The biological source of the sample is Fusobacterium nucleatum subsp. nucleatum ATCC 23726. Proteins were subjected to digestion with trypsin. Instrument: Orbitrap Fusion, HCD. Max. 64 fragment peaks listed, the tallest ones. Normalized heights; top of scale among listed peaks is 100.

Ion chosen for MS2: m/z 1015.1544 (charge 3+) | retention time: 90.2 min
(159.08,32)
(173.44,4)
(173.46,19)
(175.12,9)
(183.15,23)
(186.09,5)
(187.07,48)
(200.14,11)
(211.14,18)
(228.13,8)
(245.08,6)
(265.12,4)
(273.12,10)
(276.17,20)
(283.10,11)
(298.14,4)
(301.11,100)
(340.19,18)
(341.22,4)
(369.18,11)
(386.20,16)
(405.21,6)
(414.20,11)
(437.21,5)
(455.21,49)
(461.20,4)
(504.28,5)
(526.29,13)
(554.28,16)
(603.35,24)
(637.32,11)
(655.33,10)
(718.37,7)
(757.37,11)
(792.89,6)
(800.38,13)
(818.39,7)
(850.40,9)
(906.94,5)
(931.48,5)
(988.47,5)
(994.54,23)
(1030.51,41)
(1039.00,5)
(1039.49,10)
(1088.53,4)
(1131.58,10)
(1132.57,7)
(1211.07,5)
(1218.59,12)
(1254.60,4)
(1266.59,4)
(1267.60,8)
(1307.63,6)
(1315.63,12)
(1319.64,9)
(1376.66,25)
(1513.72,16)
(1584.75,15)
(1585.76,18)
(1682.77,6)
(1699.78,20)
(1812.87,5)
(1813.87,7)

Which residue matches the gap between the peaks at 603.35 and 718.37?
A residue mass of 115.03, that of aspartate (D), matches the observed gap of 115.02.

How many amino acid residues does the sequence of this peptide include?
Residue count: 28.

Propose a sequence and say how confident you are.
{"DANIPLEDVTYIN[Deamidated]AHGTSTPTNDVVETR": 0.98}

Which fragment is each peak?
159.08 = a2; 175.12 = y1; 183.15 = int(IP-CO); 186.09 = int(AN); 187.07 = b2; 200.14 = int(NI-CO); 211.14 = int(IP); 228.13 = int(NI); 245.08 = int(ED); 265.12 = int(TY); 273.12 = a3; 276.17 = y2; 283.10 = b3-H2O; 301.11 = b3; 340.19 = int(PLE); 386.20 = a4; 405.21 = y3; 414.20 = b4; 455.21 = int(PLED); 504.28 = y4; 554.28 = int(PLEDV); 603.35 = y5; 655.33 = int(PLEDVT); 718.37 = y6; 757.37 = y14^2+; 792.89 = y15^2+; 850.40 = y16^2+; 906.94 = y17^2+; 988.47 = y18^2+; 1030.51 = y9; 1039.00 = y19^2+; 1039.49 = y19^2+ isotope; 1088.53 = y20^2+; 1218.59 = y11; 1315.63 = y24^2+; 1319.64 = y12; 1376.66 = y13; 1513.72 = y14; 1584.75 = y15; 1585.76 = y15 isotope; 1682.77 = y16-NH3; 1699.78 = y16; 1812.87 = y17; 1813.87 = y17 isotope